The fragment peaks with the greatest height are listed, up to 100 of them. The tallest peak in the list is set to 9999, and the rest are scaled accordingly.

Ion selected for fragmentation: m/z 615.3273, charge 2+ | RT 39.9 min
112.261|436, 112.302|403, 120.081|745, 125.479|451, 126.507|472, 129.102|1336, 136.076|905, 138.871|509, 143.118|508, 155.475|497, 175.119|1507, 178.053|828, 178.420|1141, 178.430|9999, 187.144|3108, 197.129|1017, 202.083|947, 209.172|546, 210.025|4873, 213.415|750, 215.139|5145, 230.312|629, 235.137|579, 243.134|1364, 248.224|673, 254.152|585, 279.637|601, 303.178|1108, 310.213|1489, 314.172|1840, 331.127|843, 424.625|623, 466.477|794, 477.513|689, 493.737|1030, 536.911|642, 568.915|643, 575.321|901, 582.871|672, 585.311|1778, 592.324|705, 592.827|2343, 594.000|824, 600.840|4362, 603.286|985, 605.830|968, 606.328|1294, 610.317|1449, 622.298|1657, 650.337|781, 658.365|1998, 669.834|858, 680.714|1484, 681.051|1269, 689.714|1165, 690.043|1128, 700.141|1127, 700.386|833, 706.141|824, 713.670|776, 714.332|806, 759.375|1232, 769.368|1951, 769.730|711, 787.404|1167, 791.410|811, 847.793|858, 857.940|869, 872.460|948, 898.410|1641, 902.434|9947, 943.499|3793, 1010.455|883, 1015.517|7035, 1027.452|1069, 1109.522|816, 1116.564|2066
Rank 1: LTIS[Formyl]EQNIQR [highly likely, 90%]
PTMs: formylation on S4
Explained intensity: 32%
Bond coverage: 7 of 9
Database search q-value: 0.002
What each peak is: 175.119 y1+, 303.178 y2+, 658.365 y5+, 787.404 y6+, 902.434 y7+, 1015.517 y8+, 1116.564 y9+, 215.139 b2+, 197.129 b2-H2O+, 310.213 b3-H2O+, 187.144 a2+, 606.328 precursor-H2O++

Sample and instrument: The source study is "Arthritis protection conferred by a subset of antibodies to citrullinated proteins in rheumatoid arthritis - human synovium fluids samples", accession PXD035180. Sample from Homo sapiens. Sample details: material: synovial fluid, immunoprecipitated; clinical group: rheumatoid arthritis. The proteins had been digested by trypsin. Mass spectrometer: Orbitrap Fusion Lumos. Fragmentation method: HCD.